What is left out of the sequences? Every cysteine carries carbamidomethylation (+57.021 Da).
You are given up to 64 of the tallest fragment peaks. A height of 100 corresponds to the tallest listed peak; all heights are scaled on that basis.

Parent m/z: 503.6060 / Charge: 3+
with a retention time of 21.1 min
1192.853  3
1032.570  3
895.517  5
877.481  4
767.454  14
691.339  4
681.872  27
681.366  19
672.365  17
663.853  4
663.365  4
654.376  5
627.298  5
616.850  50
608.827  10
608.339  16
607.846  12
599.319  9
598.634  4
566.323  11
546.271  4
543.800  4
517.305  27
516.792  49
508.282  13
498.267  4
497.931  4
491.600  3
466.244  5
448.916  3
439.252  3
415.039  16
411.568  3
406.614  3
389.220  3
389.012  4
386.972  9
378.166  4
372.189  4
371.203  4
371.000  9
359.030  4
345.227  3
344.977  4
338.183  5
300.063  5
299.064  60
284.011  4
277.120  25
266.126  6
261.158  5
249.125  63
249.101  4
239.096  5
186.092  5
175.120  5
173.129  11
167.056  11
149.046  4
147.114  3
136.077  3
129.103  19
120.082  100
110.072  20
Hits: {"FETVHQIHKQNK": 0.99}
Modified residues: none; Chemical formula: C67H105N21O19; Precursor mass error: +4.4 ppm; Matched intensity: 70%; Protein: 55 kDa erythrocyte membrane protein (MPP1, Q00013); Location: 363-374; Protein's organism: Homo sapiens
Matched peaks:
1192.853  3 ?
1032.570  3 y(8)
895.517  5 y(7)
877.481  4 ?
767.454  14 y(6)
691.339  4 ?
681.872  27 y(11)(2+) M+1
681.366  19 y(11)(2+)
672.365  17 y(11)-18(2+)
663.853  4 ?
663.365  4 ?
654.376  5 y(5)
627.298  5 ?
616.850  50 y(10)(2+)
608.827  10 ?
608.339  16 y(10)-17(2+)
607.846  12 y(10)-18(2+)
599.319  9 ?
598.634  4 ?
566.323  11 y(9)(2+)
546.271  4 ?
543.800  4 ?
517.305  27 y(4)
516.792  49 y(8)(2+)
508.282  13 y(8)-17(2+)
498.267  4 parent-17(3+) M+1
497.931  4 parent-17(3+)
491.600  3 ?
466.244  5 int. TVHQ
448.916  3 ?
439.252  3 ?
415.039  16 ?
411.568  3 y(10)(3+)
406.614  3 ?
389.220  3 y(3)
389.012  4 ?
386.972  9 ?
378.166  4 b(3)
372.189  4 y(3)-17
371.203  4 y(3)-18
371.000  9 ?
359.030  4 ?
345.227  3 ?
344.977  4 ?
338.183  5 int. TVH
300.063  5 ?
299.064  60 ?
284.011  4 ?
277.120  25 b(2)
266.126  6 int. HQ
261.158  5 y(2)
249.125  63 a(2)
249.101  4 ?
239.096  5 ?
186.092  5 ?
175.120  5 ?
173.129  11 ?
167.056  11 ?
149.046  4 ?
147.114  3 y(1)
136.077  3 ?
129.103  19 y(1)-18
120.082  100 imm(F)
110.072  20 imm(H)

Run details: The specimen is from Homo sapiens. Proteolytic enzyme: trypsin. Fragmentation used: HCD.